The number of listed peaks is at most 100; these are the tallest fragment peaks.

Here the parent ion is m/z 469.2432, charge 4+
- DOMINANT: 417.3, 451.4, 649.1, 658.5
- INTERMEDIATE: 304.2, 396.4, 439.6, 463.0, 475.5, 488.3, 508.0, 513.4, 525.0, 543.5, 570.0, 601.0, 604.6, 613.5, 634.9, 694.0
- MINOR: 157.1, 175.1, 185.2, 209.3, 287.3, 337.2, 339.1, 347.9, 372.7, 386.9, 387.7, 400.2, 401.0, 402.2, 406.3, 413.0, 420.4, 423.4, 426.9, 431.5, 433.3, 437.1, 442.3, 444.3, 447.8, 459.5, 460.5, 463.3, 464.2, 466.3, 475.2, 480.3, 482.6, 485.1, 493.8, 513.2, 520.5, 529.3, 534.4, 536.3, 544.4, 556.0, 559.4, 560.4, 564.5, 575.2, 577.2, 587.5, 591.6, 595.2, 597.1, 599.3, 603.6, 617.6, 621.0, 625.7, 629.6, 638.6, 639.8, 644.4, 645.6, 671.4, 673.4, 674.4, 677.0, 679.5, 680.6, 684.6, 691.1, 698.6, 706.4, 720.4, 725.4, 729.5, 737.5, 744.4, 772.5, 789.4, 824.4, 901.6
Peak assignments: 658.5 b11++, 451.4 b7++, 417.3 y3, 488.3 y4, 508.0 b8++, 694.0 b12++, 601.0 b10++, 543.5 b9++, 439.6 b11+++, 304.2 y2, 463.0 b12+++, 772.5 b6, 386.9 b6++, 536.3 b4, 673.4 b5, 901.6 b7, 175.1 y1, 559.4 y5, 789.4 y7
Ranking:
1) HRIEHVELADDAAIER (prob. 99%)
PTMs: none
Elemental formula: C79H128N26O27
Theoretical neutral mass: 1872.9442 Da
Mass error: -0.3 ppm
Matched intensity: 47%
Bonds covered: 12 of 15
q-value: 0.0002
Order not fixed by the main ion series: H1-E4

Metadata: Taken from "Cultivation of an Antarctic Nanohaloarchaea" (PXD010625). Recorded for this sample: run type: fraction series; organism: Candidatus Nanohaloarchaeum antarcticus with Halorubrum lacusprofundi (enrichment co-culture); material: cells (whole cell protein extract); extract: SDS-PAGE gel slice, in-gel trypsin digest; fraction: gel slice 52-95 kDa. The digestion used trypsin. The experiment used Orbitrap Fusion Lumos as its mass spectrometer. Fragment tolerance: 0.5 m/z.